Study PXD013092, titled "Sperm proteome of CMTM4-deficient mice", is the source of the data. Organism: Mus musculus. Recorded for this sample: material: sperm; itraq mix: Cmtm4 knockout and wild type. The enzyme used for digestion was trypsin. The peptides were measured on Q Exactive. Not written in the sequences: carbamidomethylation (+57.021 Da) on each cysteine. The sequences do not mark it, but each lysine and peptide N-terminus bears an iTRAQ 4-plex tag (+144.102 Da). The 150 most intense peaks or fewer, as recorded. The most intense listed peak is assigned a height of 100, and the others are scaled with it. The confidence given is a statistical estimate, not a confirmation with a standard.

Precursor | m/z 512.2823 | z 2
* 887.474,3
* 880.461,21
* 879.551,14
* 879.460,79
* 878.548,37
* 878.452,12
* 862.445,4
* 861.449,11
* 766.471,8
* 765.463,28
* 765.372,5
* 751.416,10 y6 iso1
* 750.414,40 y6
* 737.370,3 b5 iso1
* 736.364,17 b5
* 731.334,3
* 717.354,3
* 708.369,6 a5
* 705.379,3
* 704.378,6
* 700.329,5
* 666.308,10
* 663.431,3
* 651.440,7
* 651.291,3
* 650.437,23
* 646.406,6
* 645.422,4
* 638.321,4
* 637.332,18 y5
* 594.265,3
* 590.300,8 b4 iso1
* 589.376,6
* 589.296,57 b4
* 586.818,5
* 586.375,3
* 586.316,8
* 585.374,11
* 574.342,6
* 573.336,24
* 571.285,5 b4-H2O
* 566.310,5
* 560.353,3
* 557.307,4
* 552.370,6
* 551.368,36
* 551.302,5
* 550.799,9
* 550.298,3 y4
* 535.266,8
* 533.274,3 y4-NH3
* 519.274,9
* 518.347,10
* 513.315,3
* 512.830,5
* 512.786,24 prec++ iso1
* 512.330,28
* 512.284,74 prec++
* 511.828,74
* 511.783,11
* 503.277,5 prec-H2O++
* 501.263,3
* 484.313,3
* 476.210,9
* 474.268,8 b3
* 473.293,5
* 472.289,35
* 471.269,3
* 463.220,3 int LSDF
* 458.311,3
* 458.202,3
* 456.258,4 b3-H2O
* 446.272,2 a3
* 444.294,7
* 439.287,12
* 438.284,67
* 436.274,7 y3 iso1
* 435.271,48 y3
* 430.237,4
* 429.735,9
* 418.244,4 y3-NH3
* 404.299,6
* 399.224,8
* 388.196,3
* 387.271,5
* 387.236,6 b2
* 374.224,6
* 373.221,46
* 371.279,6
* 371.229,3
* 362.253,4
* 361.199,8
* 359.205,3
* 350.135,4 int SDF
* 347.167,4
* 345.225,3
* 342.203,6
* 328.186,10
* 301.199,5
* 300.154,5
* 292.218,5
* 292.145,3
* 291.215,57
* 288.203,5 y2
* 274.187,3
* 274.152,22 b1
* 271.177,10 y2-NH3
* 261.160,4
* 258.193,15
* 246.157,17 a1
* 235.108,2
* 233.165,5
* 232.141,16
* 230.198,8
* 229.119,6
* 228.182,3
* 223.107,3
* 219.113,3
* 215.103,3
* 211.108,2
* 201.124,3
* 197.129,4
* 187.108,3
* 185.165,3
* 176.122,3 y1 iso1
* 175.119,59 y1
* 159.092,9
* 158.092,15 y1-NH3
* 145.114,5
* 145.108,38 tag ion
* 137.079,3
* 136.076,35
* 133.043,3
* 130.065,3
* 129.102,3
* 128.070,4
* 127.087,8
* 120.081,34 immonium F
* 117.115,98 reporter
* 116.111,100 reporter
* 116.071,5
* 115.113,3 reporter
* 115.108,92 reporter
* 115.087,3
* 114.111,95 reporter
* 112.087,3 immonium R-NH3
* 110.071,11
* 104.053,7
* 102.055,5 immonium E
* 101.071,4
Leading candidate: ELSDFLR
Certainty: 80%
Other candidates: EISDFLR (15%)
The sequence fits with Ile and with Leu.
Measured neutral mass: 1022.550 Da